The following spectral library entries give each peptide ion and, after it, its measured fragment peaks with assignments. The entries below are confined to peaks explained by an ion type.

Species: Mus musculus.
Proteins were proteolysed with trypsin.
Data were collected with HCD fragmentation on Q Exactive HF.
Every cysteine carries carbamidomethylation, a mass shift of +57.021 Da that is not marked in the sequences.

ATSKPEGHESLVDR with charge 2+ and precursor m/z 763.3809
145.097:2 "a2"
155.080:5 "b2-H2O"
158.092:2 "y1-NH3"
173.091:2 "b2"
175.118:33 "y1"
198.123:16 "int. SK-H2O"
216.133:53 "int. SK"
227.100:3 "int. PE"
242.112:7 "b3-H2O"
290.142:1 "y2"
317.179:5 "int. TSK"
370.206:2 "b4-H2O"
569.774:18 "y10^2+"
589.334:10 "y5"
633.823:5 "y11^2+"
677.342:2 "y12^2+"
718.365:5 "y6"
754.374:6 "p-H2O^2+"
855.423:5 "y7"
912.448:16 "y8"
1041.491:7 "y9"
1120.528:6 "b11-NH3"
1121.516:5 "y10-NH3"
1138.543:100 "y10"
1353.673:2 "y12"
Confidence in the match: secure, 99%

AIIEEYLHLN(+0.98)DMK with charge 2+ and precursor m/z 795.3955
129.102:91 "y1-H2O"
130.086:38 "y1-NH3"
136.075:62 "immonium Y"
147.112:68 "y1"
157.133:100 "a2"
185.128:60 "b2"
278.153:40 "y2"
372.178:11 "int. IEE"
393.175:8 "y3"
621.291:12 "y5"
758.354:28 "y6"
1034.497:10 "y8"
1163.533:25 "y9"
1274.584:7 "y10-H2O"
1292.587:14 "y10"
1405.656:10 "y11"
Confidence in the match: probable, 95%